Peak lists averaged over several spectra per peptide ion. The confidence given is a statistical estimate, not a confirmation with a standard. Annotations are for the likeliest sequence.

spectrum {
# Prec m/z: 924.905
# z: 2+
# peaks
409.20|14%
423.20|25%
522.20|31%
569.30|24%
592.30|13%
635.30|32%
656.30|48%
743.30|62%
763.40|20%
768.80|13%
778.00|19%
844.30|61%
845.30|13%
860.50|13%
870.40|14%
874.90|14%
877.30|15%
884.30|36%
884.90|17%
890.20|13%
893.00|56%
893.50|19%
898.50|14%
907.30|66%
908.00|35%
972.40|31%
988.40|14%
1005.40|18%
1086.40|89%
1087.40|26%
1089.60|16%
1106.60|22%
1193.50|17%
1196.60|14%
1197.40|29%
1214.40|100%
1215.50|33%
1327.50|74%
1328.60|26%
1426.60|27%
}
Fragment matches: {"y3": 409.20, "b3": 423.20, "b4": 522.20, "y4": 569.30, "b5": 635.30, "y5": 656.30, "y6": 743.30, "b6": 763.40, "y13-H2O(2+)": 768.80, "y13(2+)": 778.00, "y7": 844.30, "y7+i": 845.30, "b7": 877.30, "y8": 972.40, "b8-NH3": 988.40, "b8": 1005.40, "y9": 1086.40, "y9+i": 1087.40, "b9": 1106.60, "b10": 1193.50, "y10-NH3": 1197.40, "y10": 1214.40, "y10+i": 1215.50, "y11": 1327.50, "y11+i": 1328.60, "y12": 1426.60}
Top candidate: M(+15.99)FQVIQNQTSSC(+57.02)SM(+15.99)R
Posterior probability: 0.99
PTMs: oxidation on M1, carbamidomethylation on C12 and oxidation on M14; Calculated monoisotopic mass: 1847.7964 Da; Intensity explained: 72%; Bonds covered: 11 of 14; Protein's organism: Schizosaccharomyces pombe

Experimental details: Species sampled: Schizosaccharomyces pombe. Ions fragmented via CID. Low-resolution MS/MS; allow 0.5 m/z on fragment masses.